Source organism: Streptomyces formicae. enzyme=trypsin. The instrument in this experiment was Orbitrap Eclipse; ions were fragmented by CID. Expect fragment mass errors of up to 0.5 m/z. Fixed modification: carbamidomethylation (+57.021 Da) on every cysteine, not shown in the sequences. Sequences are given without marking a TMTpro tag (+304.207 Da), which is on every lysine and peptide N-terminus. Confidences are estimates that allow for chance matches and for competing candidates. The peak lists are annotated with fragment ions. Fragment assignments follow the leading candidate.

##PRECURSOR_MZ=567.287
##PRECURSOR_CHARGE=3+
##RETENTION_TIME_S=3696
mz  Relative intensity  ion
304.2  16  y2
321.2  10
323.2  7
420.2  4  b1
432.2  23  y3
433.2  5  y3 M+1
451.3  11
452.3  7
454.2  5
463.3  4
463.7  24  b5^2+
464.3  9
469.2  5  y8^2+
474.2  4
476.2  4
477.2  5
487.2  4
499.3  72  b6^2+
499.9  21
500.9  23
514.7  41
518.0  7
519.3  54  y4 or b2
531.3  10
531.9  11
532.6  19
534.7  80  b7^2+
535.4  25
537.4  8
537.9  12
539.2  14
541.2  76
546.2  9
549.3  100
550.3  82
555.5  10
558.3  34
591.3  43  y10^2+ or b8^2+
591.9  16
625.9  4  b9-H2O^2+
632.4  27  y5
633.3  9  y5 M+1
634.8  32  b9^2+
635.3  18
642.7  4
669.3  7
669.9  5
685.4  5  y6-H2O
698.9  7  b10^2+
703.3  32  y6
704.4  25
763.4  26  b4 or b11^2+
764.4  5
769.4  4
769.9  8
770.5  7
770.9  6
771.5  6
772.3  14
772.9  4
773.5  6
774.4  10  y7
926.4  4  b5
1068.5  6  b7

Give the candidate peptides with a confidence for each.
- DVDEYAALSQER, probability 99%

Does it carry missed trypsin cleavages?
Count: 0.